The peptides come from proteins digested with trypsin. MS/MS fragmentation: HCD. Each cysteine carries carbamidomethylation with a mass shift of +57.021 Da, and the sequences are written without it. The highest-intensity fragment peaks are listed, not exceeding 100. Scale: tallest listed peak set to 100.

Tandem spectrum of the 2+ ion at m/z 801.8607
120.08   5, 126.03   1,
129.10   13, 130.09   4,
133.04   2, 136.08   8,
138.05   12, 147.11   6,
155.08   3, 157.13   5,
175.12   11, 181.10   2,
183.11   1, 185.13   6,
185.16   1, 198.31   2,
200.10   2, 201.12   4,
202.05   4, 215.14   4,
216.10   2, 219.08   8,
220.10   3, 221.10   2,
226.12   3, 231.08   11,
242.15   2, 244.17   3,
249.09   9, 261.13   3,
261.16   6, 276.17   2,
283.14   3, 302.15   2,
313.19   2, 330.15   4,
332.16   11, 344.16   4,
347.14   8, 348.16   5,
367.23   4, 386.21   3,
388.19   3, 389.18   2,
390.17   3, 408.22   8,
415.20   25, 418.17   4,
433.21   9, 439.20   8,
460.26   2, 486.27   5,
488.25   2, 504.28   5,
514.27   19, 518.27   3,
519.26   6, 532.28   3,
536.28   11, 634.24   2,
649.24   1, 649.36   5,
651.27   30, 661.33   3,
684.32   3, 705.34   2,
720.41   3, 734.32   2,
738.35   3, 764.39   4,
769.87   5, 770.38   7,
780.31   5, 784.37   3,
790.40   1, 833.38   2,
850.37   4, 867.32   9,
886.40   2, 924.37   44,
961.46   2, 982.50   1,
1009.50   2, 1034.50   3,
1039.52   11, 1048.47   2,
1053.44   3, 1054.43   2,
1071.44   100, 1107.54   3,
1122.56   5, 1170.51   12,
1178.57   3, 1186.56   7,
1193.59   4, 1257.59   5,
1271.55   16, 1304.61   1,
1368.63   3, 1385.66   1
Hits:
* ALM(ox)TVFGSEPDM(diox)TR (90%)
Elemental formula: C66H107N17O25S2
Calculated monoisotopic mass: 1601.7065 Da
Error: +0.2 ppm
Intensity explained: 55%
Bonds covered: 9 of 13
Measured neutral mass: 1601.707 Da
Order not fixed by the main ion series: A1-L2, G7-E9, P10-D11
Fragment annotation: 175.12 (y1), 276.17 (y2), 439.20 (y3), 651.27 (y5), 924.37 (y8), 1071.44 (y9), 1170.51 (y10), 1271.55 (y11), 185.13 (b2), 332.16 (b3), 433.21 (b4), 532.28 (b5), 415.20 (b4-H2O), 514.27 (b5-H2O), 157.13 (a2), 504.28 (a5), 183.11 (internal TV-H2O), 201.12 (internal TV), 221.10 (internal M(ox)T-CO), 231.08 (internal M(ox)T-H2O), 249.09 (internal M(ox)T), 261.13 (internal LM(ox)), 330.15 (internal M(ox)TV-H2O), 348.16 (internal M(ox)TV), 120.08 (Imm-F)